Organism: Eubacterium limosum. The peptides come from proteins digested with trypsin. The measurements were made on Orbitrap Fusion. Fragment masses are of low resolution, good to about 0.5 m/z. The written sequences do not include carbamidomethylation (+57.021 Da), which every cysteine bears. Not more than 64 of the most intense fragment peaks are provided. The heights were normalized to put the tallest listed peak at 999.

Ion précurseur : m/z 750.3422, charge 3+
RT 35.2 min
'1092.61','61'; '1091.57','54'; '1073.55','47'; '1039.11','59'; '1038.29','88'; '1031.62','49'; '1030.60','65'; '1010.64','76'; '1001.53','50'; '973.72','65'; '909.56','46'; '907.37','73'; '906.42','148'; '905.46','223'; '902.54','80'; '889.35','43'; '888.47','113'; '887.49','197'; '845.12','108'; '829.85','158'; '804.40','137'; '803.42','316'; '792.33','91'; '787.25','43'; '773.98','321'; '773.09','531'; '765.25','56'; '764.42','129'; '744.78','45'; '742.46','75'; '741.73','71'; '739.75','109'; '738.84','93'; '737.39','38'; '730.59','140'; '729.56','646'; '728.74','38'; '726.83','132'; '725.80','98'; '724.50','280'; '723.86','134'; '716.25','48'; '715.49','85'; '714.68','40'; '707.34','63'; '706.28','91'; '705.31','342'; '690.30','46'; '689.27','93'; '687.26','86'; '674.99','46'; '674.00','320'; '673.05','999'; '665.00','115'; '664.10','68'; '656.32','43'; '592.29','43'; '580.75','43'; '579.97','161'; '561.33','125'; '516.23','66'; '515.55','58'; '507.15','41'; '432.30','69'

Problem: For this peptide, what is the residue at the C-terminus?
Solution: Arginine, R.

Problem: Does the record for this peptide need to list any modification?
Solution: No, none.

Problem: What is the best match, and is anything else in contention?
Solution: TEDDMLSIWQQVNQEQER - confident, 99%

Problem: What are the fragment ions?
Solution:
432.30  y3
561.33  y4
689.27  y5
803.42  y6
902.54  y7
1030.60  y8
579.97  y9 2+
673.05  y10 2+
729.56  y11 2+
773.09  y12 2+
829.85  y13 2+
592.29  b5
705.31  b6
792.33  b7
905.46  b8
1091.57  b9
723.86  b12 2+
845.12  b14 2+
909.56  b15 2+
1038.29  b17 2+
687.26  b6-H2O
887.49  b8-H2O
1073.55  b9-H2O
690.30  y5 M+1
706.28  b6 M+1
804.40  y6 M+1
888.47  b8-H2O M+1
906.42  b8 M+1
1031.62  y8 M+1

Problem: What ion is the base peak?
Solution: m/z 673.05, ion y10 2+, the last 10 residues (WQQVNQEQER), charge 2+.

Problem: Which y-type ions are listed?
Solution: y3, y4, y5, y6, y7, y8, y9, y10, y11, y12 and y13.

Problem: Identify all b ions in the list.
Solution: b5, b6, b7, b8, b9, b12, b14, b15 and b17.